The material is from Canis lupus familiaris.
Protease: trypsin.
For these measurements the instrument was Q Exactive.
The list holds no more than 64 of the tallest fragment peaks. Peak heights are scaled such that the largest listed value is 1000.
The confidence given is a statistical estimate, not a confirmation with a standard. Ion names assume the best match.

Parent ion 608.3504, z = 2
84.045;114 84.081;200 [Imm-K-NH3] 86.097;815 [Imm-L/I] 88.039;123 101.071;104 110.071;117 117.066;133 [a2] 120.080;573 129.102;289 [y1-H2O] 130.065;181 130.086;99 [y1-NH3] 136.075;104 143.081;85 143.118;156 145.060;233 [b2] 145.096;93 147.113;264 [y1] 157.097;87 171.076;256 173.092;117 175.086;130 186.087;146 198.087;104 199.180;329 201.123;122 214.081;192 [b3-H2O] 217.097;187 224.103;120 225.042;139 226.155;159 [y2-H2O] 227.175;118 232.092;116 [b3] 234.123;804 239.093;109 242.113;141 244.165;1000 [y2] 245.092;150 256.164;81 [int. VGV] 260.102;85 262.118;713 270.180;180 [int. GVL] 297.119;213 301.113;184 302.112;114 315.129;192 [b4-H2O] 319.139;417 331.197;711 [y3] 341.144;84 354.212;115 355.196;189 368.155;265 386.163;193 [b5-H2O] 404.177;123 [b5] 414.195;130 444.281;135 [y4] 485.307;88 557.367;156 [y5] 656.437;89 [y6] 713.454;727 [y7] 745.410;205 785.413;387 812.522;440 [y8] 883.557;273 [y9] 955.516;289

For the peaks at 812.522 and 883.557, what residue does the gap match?
The separation is 71.035, consistent with alanine (A) at residue mass 71.037.

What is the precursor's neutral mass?
Subtract 1.00728 from the m/z and multiply the result by 2: 1214.686 Da.

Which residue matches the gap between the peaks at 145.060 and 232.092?
The gap equals 87.032 and corresponds to serine (S), which has a residue mass of 87.032.

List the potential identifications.
SGSTAVGVLISPK
Confidence: 99%
Probably co-isolated: NFGIGQDIQPK (2+), giving b2 262.118, b3 319.139, y4 485.307, y7 785.413, y9 955.516